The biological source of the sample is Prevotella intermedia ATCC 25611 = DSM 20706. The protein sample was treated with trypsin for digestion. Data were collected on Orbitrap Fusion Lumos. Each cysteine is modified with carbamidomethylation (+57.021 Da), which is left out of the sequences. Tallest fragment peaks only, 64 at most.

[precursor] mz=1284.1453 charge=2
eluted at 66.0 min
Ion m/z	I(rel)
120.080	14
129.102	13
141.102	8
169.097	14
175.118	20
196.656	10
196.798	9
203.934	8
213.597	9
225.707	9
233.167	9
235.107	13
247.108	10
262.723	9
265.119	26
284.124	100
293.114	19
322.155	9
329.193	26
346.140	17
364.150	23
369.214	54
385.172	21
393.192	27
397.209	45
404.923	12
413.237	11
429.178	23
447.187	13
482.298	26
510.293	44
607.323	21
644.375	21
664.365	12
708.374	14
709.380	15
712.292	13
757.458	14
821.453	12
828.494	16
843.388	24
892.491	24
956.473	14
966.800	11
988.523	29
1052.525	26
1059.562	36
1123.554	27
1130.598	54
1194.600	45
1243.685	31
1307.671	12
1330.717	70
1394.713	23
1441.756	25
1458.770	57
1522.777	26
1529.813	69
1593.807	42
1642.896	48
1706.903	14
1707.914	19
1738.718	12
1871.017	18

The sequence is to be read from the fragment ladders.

From precursor m/z 1284.1453 and charge 2+, the neutral mass comes to 2566.276 Da.

Stepping through the y ions from the C-terminus, beginning from water plus a proton (19.018):
y1 175.118: +156.100 = R
y2 322.155: +147.037 = M(+15.99)
y3 393.192: +71.037 = A
y5 607.323: +214.131 = a gap that could be L/I + T
y6 708.374: +101.051 = T
y7 821.453: +113.079 = L/I
y8 892.491: +71.038 = A
y9 1052.525: +160.034 = C(+57.02)
y10 1123.554: +71.029 = A
y11 1194.600: +71.046 = A
y12 1307.671: +113.071 = L/I
y13 1394.713: +87.042 = S
y14 1522.777: +128.064 = Q
y15 1593.807: +71.030 = A
y16 1706.903: +113.096 = L/I
Remainder from the last y ion to MH+: 860.38 = a gap that this step does not resolve

b ladder, read from the N-terminal end, beginning with a proton (1.007):
b2 293.114: +292.107 = a gap that could be E + Y
b3 364.150: +71.036 = A

The complement of y 1706.903 lies 497.24 from b 364.150: a gap that this step does not resolve

From these steps alone: <292.107>A<497.24>LAQSLAACALT<214.131>AM[+15.9949]R. Each L may be isoleucine.

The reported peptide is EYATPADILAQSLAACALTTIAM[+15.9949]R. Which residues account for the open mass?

The gap of 292.107 is EY, calculated 292.106.
The gap of 497.24 is TPADI, calculated 497.249.
The gap of 214.131 is TI, calculated 214.132.
Its calculated mass is 2566.277 Da, and the precursor gives 2566.276.

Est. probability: 99%
Fragment matches: 284.124 = int PAD, 1330.717 = y13-CH4SO, 1529.813 = y15-CH4SO, 1458.770 = y14-CH4SO, 1130.598 = y11-CH4SO, 1642.896 = y16-CH4SO, 1194.600 = y11, 397.209 = int PADI, 510.293 = int PADIL, 1593.807 = y15, 1059.562 = y10-CH4SO, 1243.685 = y12-CH4SO, 988.523 = y9-CH4SO, 393.192 = y3, 1123.554 = y10, 329.193 = y3-CH4SO, 1052.525 = y9, 1522.777 = y14, 265.119 = a2, 892.491 = y8, 843.388 = b8-H2O, 1394.713 = y13, 364.150 = b3, 385.172 = int TPAD, 644.375 = y6-CH4SO, 607.323 = y5, 175.118 = y1, 1707.914 = y16 M+1, 293.114 = b2, 1871.017 = y18-CH4SO, 346.140 = b3-H2O, 828.494 = y8-CH4SO, 757.458 = y7-CH4SO, 1706.903 = y16, 708.374 = y6, 956.473 = b9-H2O, 447.187 = b4-H2O, 821.453 = y7, 1307.671 = y12, 413.237 = int ADIL, 322.155 = y2